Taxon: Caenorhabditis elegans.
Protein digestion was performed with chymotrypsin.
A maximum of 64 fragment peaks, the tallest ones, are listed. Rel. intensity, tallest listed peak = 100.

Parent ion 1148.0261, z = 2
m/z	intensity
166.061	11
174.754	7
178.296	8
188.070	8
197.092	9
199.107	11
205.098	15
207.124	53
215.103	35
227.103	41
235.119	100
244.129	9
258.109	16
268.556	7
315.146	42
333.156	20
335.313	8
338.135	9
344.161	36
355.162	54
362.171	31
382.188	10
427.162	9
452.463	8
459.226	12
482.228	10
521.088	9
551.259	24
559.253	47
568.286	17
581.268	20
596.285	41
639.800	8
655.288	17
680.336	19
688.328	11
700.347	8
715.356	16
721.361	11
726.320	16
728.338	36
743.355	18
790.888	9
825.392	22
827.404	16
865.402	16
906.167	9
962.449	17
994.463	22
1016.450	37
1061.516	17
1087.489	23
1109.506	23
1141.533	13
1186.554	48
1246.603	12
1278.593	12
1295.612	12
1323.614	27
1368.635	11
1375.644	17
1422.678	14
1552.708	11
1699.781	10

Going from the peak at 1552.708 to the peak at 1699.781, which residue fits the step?
Difference 147.073, in line with phenylalanine (F) (residue mass 147.068).

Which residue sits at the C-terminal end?
It is tryptophan (W).

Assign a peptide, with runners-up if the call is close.
#1 [+42.0106]-ATFPHFGTDAVHVGQEPEQW - 0.99

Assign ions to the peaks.
y1 at 205.098, y2 at 333.156, y4 at 559.253, y9 at 1109.506, y14 at 1552.708, y15 at 1699.781, b2 at 215.103, b3 at 362.171, b4 at 459.226, b5 at 596.285, b6 at 743.355, b9 at 1016.450, b10 at 1087.489, b11 at 1186.554, b12 at 1323.614, b13 at 1422.678, y2-H2O at 315.146, b2-H2O at 197.092, b3-H2O at 344.161, a5 at 568.286, a6 at 715.356, a12 at 1295.612, internal QEP at 355.162, internal FPH at 382.188, internal PHFGTD at 655.288